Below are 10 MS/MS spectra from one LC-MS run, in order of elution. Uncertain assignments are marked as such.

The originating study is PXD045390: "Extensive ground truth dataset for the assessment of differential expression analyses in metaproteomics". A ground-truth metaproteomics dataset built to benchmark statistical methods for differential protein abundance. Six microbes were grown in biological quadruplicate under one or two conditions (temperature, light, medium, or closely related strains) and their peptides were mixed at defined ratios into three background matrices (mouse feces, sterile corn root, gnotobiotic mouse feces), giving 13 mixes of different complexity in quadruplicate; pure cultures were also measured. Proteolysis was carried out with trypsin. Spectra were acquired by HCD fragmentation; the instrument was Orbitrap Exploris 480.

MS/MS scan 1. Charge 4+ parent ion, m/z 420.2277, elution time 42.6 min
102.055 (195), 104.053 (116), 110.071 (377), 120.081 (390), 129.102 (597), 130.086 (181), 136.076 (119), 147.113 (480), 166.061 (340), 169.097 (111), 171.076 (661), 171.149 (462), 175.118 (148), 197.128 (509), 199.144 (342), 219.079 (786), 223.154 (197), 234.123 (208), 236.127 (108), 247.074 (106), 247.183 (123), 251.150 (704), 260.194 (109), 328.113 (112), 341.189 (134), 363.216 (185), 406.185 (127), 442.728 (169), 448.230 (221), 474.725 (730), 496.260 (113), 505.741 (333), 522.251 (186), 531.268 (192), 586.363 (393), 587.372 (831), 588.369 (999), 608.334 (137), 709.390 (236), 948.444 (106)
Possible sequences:
* NRPAGVEKPAAPDDLK	tentative
What each peak is: 147.113 = y1, 260.194 = y2, 496.260 = b5, 129.102 = y1-H2O, 130.086 = y1-NH3, 102.055 = Imm-E

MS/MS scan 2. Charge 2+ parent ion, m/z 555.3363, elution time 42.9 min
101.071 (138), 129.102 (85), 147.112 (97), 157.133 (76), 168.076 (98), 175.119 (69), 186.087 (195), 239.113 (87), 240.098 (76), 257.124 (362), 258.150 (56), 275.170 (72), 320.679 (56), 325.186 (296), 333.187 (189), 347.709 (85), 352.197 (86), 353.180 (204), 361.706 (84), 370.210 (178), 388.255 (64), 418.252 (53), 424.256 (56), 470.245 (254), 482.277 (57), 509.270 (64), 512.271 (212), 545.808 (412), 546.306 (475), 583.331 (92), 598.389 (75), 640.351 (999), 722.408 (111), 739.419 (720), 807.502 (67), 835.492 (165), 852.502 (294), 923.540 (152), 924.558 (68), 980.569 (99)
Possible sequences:
* RFAHPLLQK	fairly confident
What each peak is: 147.112 = y1, 275.170 = y2, 388.255 = y3, 598.389 = y5, 512.271 = b4, 722.408 = b6, 361.706 = b6²⁺, 835.492 = b7, 418.252 = b7²⁺, 482.277 = b8²⁺, 129.102 = y1-H2O, 807.502 = a7, 101.071 = Imm-Q
Likely also present: QGAIVGLHGTR, 2+, precursor 554.81. Ions: 175.119 = y1, 186.087 = b2, 257.124 = b3, 333.187 = y3, 370.210 = b4, 470.245 = y4, 583.331 = y5, 640.351 = y6, 739.419 = y7, 852.502 = y8, 923.540 = y9

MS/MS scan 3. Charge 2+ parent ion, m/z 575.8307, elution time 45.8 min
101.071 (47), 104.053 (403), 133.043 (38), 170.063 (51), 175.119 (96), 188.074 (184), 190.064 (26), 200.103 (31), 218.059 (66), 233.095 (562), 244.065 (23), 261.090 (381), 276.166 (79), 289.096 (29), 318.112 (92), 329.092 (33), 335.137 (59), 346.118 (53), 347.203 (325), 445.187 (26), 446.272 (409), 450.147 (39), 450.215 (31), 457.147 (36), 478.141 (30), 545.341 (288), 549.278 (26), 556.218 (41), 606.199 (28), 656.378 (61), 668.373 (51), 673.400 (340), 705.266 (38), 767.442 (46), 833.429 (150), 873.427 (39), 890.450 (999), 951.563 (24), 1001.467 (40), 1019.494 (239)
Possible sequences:
* QAALVAEHIAK	fairly confident
What each peak is: 668.373 = y6, 767.442 = y7, 951.563 = y9, 200.103 = b2, 101.071 = a1
Likely also present: MEGC(cam)QVVATR, 2+, precursor 575.77. Ions: 175.119 = y1, 261.090 = b2, 276.166 = y2, 318.112 = b3, 347.203 = y3, 446.272 = y4, 478.141 = b4, 545.341 = y5, 606.199 = b5, 673.400 = y6, 705.266 = b6, 833.429 = y7, 890.450 = y8, 1019.494 = y9

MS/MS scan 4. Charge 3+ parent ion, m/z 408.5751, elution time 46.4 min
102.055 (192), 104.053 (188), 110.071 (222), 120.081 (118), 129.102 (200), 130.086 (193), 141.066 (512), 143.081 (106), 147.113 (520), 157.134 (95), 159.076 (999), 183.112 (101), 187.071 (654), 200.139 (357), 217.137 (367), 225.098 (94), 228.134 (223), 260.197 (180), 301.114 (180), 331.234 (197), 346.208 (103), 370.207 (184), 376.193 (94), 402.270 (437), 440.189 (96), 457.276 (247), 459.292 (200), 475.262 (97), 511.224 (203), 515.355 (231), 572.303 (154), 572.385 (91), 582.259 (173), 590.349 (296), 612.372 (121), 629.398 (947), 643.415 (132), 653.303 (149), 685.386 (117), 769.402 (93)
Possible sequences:
* LSHEVELLKR	tentative
What each peak is: 200.139 = y3-NH3²⁺, 183.112 = b2-H2O, 102.055 = Imm-E, 110.071 = Imm-H
Likely also present: HSSAGAAALLAQK, 3+, precursor 408.89. Ions: 147.113 = y1, 225.098 = b2, 346.208 = y3, 440.189 = b5, 459.292 = y4, 511.224 = b6, 582.259 = b7, 643.415 = y6, 653.303 = b8

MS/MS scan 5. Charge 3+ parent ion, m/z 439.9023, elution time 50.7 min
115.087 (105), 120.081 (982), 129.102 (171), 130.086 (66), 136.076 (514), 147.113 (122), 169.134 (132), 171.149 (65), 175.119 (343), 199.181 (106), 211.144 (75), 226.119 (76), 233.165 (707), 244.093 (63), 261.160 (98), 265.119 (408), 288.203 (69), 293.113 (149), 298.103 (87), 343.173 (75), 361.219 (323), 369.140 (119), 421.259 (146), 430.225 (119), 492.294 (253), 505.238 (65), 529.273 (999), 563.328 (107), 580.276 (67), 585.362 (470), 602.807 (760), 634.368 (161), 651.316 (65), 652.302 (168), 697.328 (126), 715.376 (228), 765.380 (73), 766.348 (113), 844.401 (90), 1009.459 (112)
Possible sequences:
* LFGERPAADSVR	fairly confident
What each peak is: 175.119 = y1, 361.219 = y3, 715.376 = y7, 529.273 = y10²⁺, 602.807 = y11²⁺, 261.160 = b2, 233.165 = a2, 343.173 = int(GER), 120.081 = Imm-F
Likely also present: QDAAAFVR, 2+, precursor 439.23. Ions: 244.093 = b2, 421.259 = y3, 492.294 = y4, 563.328 = y5, 634.368 = y6

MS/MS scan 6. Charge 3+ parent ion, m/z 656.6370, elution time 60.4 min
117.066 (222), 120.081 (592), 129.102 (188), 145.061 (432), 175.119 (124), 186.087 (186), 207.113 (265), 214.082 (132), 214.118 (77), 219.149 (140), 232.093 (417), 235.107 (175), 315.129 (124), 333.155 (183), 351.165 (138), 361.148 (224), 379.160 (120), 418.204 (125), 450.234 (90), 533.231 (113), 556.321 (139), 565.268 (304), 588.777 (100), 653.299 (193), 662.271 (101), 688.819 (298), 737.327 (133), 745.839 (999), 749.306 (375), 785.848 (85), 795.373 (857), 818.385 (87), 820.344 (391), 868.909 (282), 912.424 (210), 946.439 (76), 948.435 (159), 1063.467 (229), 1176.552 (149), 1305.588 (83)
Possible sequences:
* SGSFVNAELDKASEDNER	confident
What each peak is: 175.119 = y1, 418.204 = y3, 533.231 = y4, 662.271 = y5, 749.306 = y6, 820.344 = y7, 948.435 = y8, 1063.467 = y9, 1176.552 = y10, 588.777 = y10²⁺, 1305.588 = y11, 653.299 = y11²⁺, 688.819 = y12²⁺, 745.839 = y13²⁺, 795.373 = y14²⁺, 868.909 = y15²⁺, 912.424 = y16²⁺, 145.061 = b2, 232.093 = b3, 379.160 = b4, 737.327 = y13-NH3²⁺, 214.082 = b3-H2O, 361.148 = b4-H2O, 117.066 = a2, 351.165 = a4, 186.087 = int(NA), 207.113 = int(SF-CO), 214.118 = int(VN), 235.107 = int(SF), 315.129 = int(NAE), 120.081 = Imm-F

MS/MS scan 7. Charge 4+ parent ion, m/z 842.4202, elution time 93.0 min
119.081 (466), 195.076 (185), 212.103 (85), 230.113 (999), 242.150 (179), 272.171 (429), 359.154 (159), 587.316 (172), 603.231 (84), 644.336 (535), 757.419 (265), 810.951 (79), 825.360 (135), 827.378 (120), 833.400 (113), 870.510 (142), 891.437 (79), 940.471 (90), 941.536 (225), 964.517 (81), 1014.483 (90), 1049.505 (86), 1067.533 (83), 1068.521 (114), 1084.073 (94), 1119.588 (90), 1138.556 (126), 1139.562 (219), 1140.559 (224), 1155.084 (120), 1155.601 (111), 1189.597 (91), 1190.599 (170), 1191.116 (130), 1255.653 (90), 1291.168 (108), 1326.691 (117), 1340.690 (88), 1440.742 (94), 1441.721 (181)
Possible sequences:
* TQEEDIAAEAAAETNRPTHSGFVALIGPTNAGK	fairly confident
What each peak is: 587.316 = y6, 644.336 = y7, 757.419 = y8, 870.510 = y9, 941.536 = y10, 1084.073 = y21²⁺, 1119.588 = y22²⁺, 1155.084 = y23²⁺, 1190.599 = y24²⁺, 230.113 = b2, 359.154 = b3, 603.231 = b5, 212.103 = b2-H2O

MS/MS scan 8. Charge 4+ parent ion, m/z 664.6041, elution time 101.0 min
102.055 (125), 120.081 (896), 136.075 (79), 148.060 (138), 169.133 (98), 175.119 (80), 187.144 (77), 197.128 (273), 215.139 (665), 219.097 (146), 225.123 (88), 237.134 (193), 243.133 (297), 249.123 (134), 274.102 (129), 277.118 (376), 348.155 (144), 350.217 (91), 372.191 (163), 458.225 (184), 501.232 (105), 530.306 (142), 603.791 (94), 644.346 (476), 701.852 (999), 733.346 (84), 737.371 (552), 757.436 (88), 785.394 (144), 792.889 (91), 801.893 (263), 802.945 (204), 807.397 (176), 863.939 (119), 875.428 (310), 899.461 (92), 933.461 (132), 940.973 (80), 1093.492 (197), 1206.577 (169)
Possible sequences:
* VHIYDLSQDRIESGLATINGNLAR	fairly confident
What each peak is: 175.119 = y1, 530.306 = y5, 644.346 = y6, 757.436 = y7, 237.134 = b2, 350.217 = b3, 807.397 = b14²⁺, 863.939 = b15²⁺, 899.461 = b16²⁺, 940.973 = b17-H2O²⁺, 102.055 = Imm-E, 136.075 = Imm-Y
Likely also present: ELFEAPVLC(cam)SLDEERGK, 3+, precursor 664.66. Ions: 243.133 = b2, 733.346 = y6, 933.461 = y8, 1093.492 = y9, 1206.577 = y10

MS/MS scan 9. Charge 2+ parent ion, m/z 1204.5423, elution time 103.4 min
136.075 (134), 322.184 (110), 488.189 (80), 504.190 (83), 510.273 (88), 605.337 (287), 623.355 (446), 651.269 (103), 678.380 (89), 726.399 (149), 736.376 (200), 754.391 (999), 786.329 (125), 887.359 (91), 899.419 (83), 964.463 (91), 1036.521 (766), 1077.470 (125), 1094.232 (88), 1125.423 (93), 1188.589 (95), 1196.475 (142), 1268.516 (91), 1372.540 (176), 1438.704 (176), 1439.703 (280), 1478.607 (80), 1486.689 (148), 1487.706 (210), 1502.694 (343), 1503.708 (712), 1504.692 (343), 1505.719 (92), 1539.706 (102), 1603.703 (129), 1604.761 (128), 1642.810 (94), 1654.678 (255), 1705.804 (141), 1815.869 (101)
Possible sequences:
* HAISTIMPGQPM(ox)QMFESEEAAS	tentative
* HAISTIMPGQPMQM(ox)FESEEAAS	doubtful
The doubt is over which residue is modified.
What each peak is for the leading candidate: 1372.540 = y12, 1654.678 = y15, 322.184 = b3, 510.273 = b5, 623.355 = b6, 754.391 = b7, 1036.521 = b10, 1539.706 = b14, 488.189 = y5-H2O, 605.337 = b6-H2O, 736.376 = b7-H2O, 899.419 = b16-H2O²⁺, 726.399 = a7

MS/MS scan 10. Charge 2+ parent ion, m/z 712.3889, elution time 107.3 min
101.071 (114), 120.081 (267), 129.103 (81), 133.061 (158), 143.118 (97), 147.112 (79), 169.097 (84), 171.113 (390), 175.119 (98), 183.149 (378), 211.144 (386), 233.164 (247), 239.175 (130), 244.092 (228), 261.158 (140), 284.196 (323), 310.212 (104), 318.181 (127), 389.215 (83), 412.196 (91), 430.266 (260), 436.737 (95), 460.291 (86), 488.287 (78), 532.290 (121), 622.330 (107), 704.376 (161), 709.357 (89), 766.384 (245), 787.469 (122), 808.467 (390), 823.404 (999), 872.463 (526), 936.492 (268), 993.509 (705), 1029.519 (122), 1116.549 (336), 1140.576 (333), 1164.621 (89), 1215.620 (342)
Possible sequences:
* VALFGLGGSGFATAR	confident
What each peak is: 175.119 = y1, 622.330 = y6, 709.357 = y7, 766.384 = y8, 823.404 = y9, 936.492 = y10, 993.509 = y11, 1140.576 = y12, 171.113 = b2, 284.196 = b3, 488.287 = b5, 143.118 = a2, 460.291 = a5, 233.164 = int(LF-CO), 261.158 = int(LF), 318.181 = int(LFG), 389.215 = int(ALFG), 120.081 = Imm-F